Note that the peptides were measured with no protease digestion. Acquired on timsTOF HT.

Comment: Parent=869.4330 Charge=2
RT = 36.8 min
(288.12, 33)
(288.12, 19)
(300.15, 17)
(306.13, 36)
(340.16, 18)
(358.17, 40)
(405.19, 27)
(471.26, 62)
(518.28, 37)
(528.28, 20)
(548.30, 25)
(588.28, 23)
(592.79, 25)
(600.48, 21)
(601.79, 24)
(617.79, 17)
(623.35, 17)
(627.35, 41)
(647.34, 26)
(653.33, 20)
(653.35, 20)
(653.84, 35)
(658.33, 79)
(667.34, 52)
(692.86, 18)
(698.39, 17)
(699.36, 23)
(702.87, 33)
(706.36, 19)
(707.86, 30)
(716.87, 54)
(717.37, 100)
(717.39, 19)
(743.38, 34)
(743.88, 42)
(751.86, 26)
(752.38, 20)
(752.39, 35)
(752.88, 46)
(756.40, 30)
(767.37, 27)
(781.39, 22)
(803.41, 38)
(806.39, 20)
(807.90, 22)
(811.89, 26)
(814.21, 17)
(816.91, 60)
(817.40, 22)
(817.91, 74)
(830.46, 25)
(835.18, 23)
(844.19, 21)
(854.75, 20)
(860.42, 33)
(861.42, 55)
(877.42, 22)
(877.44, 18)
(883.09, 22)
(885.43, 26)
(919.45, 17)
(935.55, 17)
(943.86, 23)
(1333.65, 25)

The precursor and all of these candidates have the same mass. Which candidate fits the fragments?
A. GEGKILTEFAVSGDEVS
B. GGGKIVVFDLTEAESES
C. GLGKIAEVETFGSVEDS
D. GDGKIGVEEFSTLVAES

It is D, GDGKIGVEEFSTLVAES. Number of matched b and y ions: 2 for A, 2 for B, 1 for C and 15 for D.

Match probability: 99%
Fragment ions: 306.13 y3 +AES, 405.19 y4 +V, 518.28 y5 +L, 706.36 y7 +ST, 358.17 b4, 471.26 b5 +I, 528.28 b6 +G, 627.35 b7 +V, 756.40 b8 +E, 885.43 b9 +E, 1333.65 b13, 667.34 b13++, 716.87 b14++ +V, 752.39 b15++ +A, 816.91 b16++ +E, 288.12 y3-H2O, 340.16 b4-H2O, 601.79 b12-H2O++, 658.33 b13-H2O++, 707.86 b14-H2O++, 743.38 b15-H2O++, 743.88 b15-NH3++, 807.90 b16-H2O++, 860.42 precursor-H2O++, 752.88 b15++ iso1